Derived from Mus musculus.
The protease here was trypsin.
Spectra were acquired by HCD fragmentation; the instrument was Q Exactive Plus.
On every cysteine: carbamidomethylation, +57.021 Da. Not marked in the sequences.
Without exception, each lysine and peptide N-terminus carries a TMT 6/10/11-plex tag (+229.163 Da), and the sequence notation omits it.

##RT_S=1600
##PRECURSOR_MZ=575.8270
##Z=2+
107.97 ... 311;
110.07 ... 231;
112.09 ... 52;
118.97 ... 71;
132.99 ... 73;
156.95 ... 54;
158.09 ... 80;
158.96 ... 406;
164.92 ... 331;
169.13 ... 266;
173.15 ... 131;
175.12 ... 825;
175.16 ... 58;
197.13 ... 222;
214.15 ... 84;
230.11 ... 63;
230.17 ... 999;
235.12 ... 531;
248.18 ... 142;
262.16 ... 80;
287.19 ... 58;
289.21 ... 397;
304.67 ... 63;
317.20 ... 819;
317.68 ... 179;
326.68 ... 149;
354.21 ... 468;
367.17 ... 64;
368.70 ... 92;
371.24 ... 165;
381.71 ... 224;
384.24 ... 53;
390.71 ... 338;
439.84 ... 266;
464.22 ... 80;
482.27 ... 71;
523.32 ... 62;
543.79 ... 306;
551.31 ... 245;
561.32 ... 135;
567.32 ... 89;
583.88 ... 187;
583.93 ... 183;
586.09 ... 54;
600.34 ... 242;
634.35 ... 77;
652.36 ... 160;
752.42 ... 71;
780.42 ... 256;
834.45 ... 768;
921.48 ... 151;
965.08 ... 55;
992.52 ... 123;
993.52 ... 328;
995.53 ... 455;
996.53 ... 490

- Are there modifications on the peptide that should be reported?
  No reportable modification.

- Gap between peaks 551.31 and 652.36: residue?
  Between the peaks lies a gap of 101.05, matching threonine (T), for which the residue mass is 101.05.

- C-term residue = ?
  Arginine, written R.

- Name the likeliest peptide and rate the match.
  SPHTQPVR
Probability: 90%

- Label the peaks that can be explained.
  175.12: y1, 371.24: y3, 600.34: y5, 834.45: y7, 317.20: b1, 551.31: b3, 652.36: b4, 326.68: b4++, 780.42: b5, 390.71: b5++, 158.09: y1-NH3, 354.21: y3-NH3, 482.27: y4-NH3, 634.35: b4-H2O, 317.68: b4-H2O++, 381.71: b5-H2O++, 289.21: a1, 523.32: a3, 752.42: a5, 567.32: precursor-NH3++, 169.13: int PV-CO, 197.13: int PV, 230.11: int TQ, 235.12: int PH, 367.17: int HTQ, 464.22: int PHTQ, 110.07: imm(H), 112.09: imm(R-NH3), 230.17: whole tag

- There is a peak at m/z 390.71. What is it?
  mz=390.71; ion=b5++; description=the first 5 residues (SPHTQ), charge 2+

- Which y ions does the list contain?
  y1, y3, y5 and y7.

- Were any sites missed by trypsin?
  No.

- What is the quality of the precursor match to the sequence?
  The computed m/z is 575.8301; the error is therefore -5.5 ppm.